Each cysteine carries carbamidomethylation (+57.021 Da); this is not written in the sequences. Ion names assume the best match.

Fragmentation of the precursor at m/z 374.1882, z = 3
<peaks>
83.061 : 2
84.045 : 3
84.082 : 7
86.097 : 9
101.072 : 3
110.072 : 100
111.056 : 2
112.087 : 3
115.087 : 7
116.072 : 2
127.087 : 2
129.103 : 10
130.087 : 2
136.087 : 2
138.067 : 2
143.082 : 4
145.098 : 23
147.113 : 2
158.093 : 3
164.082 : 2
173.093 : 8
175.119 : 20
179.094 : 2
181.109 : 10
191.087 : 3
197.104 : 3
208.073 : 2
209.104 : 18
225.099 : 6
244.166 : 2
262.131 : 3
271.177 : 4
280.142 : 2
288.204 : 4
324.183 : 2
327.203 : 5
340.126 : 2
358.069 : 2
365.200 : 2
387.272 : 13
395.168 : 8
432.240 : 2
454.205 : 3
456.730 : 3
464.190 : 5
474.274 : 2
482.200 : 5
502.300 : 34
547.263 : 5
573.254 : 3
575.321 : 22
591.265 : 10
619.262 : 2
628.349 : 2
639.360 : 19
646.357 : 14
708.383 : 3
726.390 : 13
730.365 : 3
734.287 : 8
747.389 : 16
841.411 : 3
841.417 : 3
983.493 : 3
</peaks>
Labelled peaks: 86.097 -> immonium L/I, 110.072 -> immonium H, 112.087 -> immonium R-NH3, 115.087 -> int AA-CO, 143.082 -> int AA, 158.093 -> y1-NH3, 175.119 -> y1, 181.109 -> a2, 197.104 -> int SH-CO, 209.104 -> b2, 225.099 -> int SH, 262.131 -> b3-H2O, 271.177 -> y2-NH3, 280.142 -> b3, 288.204 -> y2, 340.126 -> int DSH, 387.272 -> y3, 395.168 -> b4, 454.205 -> a5, 456.730 -> y8(2+), 464.190 -> b5-H2O, 482.200 -> b5, 502.300 -> y4, 591.265 -> a6, 619.262 -> b6, 639.360 -> y5, 708.383 -> y6-H2O, 726.390 -> y6, 734.287 -> b7, 841.417 -> y7, 983.493 -> y9
Proposed sequence: HAADSHDVIR, near certain
Modified residues: none
Elemental formula: C46H73N17O16
Explained intensity: 67%
Cleavages seen: 9 of 9
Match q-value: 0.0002
Protein: UvrABC system protein A (uvrA2, A0ABY3Z1G7)
Order not shown by the fragments: none

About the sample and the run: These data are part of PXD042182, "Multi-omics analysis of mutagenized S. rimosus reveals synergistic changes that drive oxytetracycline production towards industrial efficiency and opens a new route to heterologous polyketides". Sample from Streptomyces rimosus subsp. rimosus. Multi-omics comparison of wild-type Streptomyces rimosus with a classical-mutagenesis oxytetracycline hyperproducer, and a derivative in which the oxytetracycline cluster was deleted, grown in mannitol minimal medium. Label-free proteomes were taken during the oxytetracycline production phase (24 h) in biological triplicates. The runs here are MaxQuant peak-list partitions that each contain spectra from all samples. Sample details: material: cells. Proteins were subjected to digestion with trypsin. What were the spectra measured on? Q Exactive HF. Multiply charged fragments may be listed at their singly charged m/z, since the data were charge-deconvoluted.